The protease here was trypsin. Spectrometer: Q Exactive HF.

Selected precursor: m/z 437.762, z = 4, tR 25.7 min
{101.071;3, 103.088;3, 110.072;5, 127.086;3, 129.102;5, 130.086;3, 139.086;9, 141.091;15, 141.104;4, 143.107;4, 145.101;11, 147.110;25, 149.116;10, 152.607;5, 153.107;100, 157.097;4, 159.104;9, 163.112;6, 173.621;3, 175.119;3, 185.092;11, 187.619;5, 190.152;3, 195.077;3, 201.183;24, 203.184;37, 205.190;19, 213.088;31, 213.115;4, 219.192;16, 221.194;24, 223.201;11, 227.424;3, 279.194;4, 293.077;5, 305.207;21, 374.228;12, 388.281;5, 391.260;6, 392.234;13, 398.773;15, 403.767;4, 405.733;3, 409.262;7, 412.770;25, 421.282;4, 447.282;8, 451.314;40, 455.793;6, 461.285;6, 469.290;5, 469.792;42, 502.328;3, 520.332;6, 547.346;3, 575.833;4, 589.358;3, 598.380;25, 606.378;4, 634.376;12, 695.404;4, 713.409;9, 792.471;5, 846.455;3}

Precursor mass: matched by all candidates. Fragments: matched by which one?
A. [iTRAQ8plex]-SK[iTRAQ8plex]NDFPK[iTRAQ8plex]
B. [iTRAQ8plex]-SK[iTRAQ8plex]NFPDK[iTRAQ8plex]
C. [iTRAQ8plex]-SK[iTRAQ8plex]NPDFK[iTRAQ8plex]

C, sequence [iTRAQ8plex]-SK[iTRAQ8plex]NPDFK[iTRAQ8plex]. b and y ions matched to peaks: 4 for A, 4 for B and 7 for C.

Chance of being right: 90%
Peak annotations: 451.314 -> y1+; 598.380 -> y2+; 713.409 -> y3+; 405.733 -> y4++; 412.770 -> b2++; 469.792 -> b3++; 575.833 -> b5++; 695.404 -> y3-H2O+; 403.767 -> b2-H2O++; 461.285 -> b3-NH3++; 305.207 -> cleaved tag